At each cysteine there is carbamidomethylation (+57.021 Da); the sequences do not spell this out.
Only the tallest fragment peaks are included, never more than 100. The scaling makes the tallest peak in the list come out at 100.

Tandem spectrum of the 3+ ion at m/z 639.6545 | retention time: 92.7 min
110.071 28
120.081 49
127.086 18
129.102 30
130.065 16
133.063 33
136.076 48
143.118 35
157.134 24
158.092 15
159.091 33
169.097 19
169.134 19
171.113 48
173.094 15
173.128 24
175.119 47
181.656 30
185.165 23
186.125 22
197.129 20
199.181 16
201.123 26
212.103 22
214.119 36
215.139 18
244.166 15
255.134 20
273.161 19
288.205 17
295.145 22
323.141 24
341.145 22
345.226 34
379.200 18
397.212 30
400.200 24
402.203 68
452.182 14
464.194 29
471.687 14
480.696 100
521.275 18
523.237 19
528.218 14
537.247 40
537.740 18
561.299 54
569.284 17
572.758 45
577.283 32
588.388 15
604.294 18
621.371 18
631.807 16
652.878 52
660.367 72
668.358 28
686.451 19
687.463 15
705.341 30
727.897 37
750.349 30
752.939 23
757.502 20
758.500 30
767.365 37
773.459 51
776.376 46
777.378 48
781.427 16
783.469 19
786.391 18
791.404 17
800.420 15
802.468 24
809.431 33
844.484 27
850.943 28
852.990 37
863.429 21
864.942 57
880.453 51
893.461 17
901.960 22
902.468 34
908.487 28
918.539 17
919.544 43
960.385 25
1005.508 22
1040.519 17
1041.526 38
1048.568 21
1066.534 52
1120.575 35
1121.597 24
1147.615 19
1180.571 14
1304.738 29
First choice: DRGHDYTDLALVTDGLR (99%)
PTMs: none
Monoisotopic mass: 1915.9388 Da
Error: +1.5 ppm
Intensity explained: 21%
Protein match: Bifunctional enzyme CysN/CysC (cysNC, P9WNM5)
Taxon: Mycobacterium tuberculosis
Observed mass: 1915.942 Da
Residues the ladder does not order: D1-D8, T13-D14
Fragment annotation:
b8++ 480.696
y6 660.367
y5 561.299
y7 773.459
imm Y 136.076
y1 175.119
b10++ 572.758
y3 345.226
imm H 110.071
y8 844.484
b8 960.385
y14-NH3++ 786.391
y2 288.205
y1-NH3 158.092
b8-H2O++ 471.687

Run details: The sample derives from Mycobacterium tuberculosis H37Rv. Digested with trypsin. Recorded on Orbitrap Eclipse.